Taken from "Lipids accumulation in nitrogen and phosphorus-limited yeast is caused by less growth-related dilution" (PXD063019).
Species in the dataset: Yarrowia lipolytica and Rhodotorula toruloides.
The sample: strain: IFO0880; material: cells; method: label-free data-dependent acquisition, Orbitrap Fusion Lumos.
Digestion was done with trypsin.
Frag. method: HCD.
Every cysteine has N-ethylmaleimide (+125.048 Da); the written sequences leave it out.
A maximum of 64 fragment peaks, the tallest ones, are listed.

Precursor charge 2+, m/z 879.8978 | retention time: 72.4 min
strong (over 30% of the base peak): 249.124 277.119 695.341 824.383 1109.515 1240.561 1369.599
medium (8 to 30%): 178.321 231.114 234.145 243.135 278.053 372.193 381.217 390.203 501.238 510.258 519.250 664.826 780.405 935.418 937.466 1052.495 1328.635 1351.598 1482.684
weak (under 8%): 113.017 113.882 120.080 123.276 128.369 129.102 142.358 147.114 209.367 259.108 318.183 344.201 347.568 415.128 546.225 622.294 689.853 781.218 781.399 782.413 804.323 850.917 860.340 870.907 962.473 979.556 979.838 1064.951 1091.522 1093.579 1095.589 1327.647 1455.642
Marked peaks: 120.080 [immonium F]; 129.102 [y1-18]; 147.114 [y1]; 234.145 [y2]; 243.135 [internal-LE]; 249.124 [a2]; 259.108 [b2-18]; 277.119 [b2]; 372.193 [b3-18]; 381.217 [y3]; 390.203 [b3]; 501.238 [b4-18]; 510.258 [y4]; 519.250 [b4]; 695.341 [y6]; 804.323 [b7-18]; 824.383 [y7]; 935.418 [b8]; 937.466 [y8]; 1052.495 [y9]; 1109.515 [y10]; 1240.561 [y11]; 1351.598 [y12-18]; 1369.599 [y12]; 1482.684 [y13]
Possible identities:
* EFLEMGDIEGQEFSK [99%]
Mods: none; Mass error: -0.4 ppm; Explained intensity: 74%